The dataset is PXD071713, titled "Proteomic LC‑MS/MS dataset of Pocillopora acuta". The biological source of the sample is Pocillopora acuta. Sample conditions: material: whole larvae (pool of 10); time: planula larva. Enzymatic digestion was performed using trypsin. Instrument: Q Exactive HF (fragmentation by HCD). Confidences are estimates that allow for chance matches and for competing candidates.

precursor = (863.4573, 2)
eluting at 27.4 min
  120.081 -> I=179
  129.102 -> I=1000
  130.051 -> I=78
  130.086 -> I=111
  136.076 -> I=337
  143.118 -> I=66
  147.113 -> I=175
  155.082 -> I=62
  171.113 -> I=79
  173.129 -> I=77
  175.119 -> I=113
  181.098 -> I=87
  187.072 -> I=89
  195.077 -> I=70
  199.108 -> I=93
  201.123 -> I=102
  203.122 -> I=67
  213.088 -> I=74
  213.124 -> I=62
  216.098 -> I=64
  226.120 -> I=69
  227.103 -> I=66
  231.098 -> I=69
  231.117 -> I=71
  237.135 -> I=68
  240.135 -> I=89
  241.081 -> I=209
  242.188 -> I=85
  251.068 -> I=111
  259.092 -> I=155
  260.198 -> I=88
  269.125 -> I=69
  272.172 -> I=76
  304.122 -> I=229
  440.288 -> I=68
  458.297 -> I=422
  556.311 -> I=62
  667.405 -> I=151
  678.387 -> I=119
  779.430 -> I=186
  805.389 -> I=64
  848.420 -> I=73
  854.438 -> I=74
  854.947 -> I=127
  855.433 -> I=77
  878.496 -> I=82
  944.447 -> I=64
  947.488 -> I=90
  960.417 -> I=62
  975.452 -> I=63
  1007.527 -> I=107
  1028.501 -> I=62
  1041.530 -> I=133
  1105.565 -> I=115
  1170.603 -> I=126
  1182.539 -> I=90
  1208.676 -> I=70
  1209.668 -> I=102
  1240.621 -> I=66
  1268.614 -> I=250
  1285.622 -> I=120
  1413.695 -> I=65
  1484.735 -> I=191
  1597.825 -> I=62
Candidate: KLAQDYEVTGYPTLK (0.99)
Formula: C79H124N18O25; Error: +0.9 ppm; Share of listed intensity explained: 60%; Bond coverage: 13 of 14; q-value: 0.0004; Observed mass: 1724.900 Da; Residues whose order the peaks leave open: P12-T13
Peak labels: 129.102 is y1-H2O, 130.086 is y1-NH3, 136.076 is imm(Y), 147.113 is y1, 171.113 is int PT-CO, 173.129 is int VT-CO, 181.098 is int PT-H2O, 199.108 is int PT, 201.123 is int VT, 242.188 is b2, 260.198 is y2, 440.288 is y4-H2O, 458.297 is y4, 556.311 is b5, 678.387 is y6, 779.430 is y7, 848.420 is b7, 854.438 is prec-H2O^2+, 854.947 is prec-NH3^2+, 878.496 is y8, 947.488 is b8, 1007.527 is y9, 1105.565 is b10, 1170.603 is y10, 1240.621 is a11, 1268.614 is b11, 1285.622 is y11, 1413.695 is y12, 1484.735 is y13, 1597.825 is y14